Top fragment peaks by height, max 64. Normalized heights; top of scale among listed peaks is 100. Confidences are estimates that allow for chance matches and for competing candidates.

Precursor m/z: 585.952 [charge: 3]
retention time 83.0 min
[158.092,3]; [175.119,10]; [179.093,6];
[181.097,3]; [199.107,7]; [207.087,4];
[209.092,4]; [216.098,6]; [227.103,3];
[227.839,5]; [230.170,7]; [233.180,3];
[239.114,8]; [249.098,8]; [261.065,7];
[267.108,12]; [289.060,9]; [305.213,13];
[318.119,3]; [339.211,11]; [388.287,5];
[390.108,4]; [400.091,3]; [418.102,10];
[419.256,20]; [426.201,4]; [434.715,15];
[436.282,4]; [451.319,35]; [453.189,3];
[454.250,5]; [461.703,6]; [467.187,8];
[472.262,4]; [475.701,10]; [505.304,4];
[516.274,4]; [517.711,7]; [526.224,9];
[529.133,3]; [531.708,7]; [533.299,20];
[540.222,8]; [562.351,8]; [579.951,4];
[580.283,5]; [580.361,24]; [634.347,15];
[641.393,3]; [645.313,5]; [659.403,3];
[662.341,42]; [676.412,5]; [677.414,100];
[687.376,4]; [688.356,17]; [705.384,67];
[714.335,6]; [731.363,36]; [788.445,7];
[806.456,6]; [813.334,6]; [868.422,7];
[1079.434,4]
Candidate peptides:
#1 [+304.2071]-NNEC[+47.9847]HEPEK[+304.2071]	90%
Modifications: a TMTpro tag on the N-terminus, trioxidation on C4 and a TMTpro tag on K9 | Bonds covered: 8 of 8 | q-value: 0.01 | From protein: Zinc finger protein 655 (ZNF655, Q8N720) | Location: 128-136 | Taxon: Homo sapiens
Fragment assignments:
677.414	y3+
662.341	b3+
451.319	y1+
580.361	y2+
533.299	b2+
419.256	b1+
634.347	a3+
305.213	tag ion
267.108	int HE
339.211	y3++
475.701	b5++
418.102	int EC[+47.9847]H
289.060	int C[+47.9847]H
239.114	int HE-CO
562.351	y2-H2O+
249.098	int HE-H2O
467.187	b5-NH3++
540.222	b6++
261.065	int C[+47.9847]H-CO
531.708	b6-NH3++
199.107	int EP-CO
788.445	y4-H2O+
813.334	b4+
806.456	y4+
580.283	p-H2O+++ 13C
645.313	b3-NH3+
505.304	a2+
579.951	p-H2O+++
516.274	b2-NH3+
1079.434	b6+
472.262	y5++
209.092	int EP-H2O
227.103	int EP
659.403	y3-H2O+
400.091	int EC[+47.9847]H-H2O

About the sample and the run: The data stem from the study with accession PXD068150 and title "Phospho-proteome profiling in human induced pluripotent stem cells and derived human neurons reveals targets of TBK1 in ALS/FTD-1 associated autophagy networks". The specimen is from Homo sapiens. The digestion used trypsin. The fragmentation method was HCD.